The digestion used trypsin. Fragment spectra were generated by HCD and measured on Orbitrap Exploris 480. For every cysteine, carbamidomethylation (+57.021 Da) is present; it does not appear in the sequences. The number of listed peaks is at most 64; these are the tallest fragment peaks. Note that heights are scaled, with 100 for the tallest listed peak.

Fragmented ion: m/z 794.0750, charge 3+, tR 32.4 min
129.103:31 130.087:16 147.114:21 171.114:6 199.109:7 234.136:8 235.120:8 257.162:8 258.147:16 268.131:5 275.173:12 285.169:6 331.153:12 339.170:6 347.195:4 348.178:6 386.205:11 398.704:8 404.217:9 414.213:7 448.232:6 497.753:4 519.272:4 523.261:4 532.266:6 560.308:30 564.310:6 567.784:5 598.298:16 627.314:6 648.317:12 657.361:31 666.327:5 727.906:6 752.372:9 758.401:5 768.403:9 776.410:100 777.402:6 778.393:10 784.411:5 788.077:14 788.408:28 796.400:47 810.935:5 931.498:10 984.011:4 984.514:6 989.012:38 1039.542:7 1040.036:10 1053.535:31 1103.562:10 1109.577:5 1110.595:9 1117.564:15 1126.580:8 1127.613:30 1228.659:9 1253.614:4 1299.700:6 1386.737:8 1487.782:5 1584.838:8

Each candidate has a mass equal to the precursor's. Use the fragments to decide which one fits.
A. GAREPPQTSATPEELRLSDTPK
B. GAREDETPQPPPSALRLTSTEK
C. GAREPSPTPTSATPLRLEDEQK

Final answer: C, GAREPSPTPTSATPLRLEDEQK.

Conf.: very high, 99%
Fragment matches:
| m/z | ion |
|---|---|
| 147.114 | y1 |
| 275.173 | y2 |
| 404.217 | y3 |
| 1127.613 | y9 |
| 564.310 | y9^2+ |
| 1228.659 | y10 |
| 1299.700 | y11 |
| 1386.737 | y12 |
| 1487.782 | y13 |
| 1584.838 | y14 |
| 984.011 | y18^2+ |
| 1126.580 | y20^2+ |
| 285.169 | b3 |
| 414.213 | b4 |
| 598.298 | b6 |
| 348.178 | b7^2+ |
| 796.400 | b8 |
| 398.704 | b8^2+ |
| 497.753 | b10^2+ |
| 1253.614 | b13 |
| 627.314 | b13^2+ |
| 931.498 | b18^2+ |
| 989.012 | b19^2+ |
| 1053.535 | b20^2+ |
| 1117.564 | b21^2+ |
| 129.103 | y1-H2O |
| 130.087 | y1-NH3 |
| 257.162 | y2-H2O |
| 258.147 | y2-NH3 |
| 386.205 | y3-H2O |
| 1110.595 | y9-NH3 |
| 784.411 | y14-NH3^2+ |
| 339.170 | b7-H2O^2+ |
| 778.393 | b8-H2O |
| 532.266 | b11-H2O^2+ |
| 567.784 | b12-H2O^2+ |
| 768.403 | a8 |
| 788.077 | p-H2O^3+ |
| 788.408 | p-NH3^3+ |
| 171.114 | internal PT-CO |
| 199.109 | internal PT |
| 984.514 | y18^2+ isotope |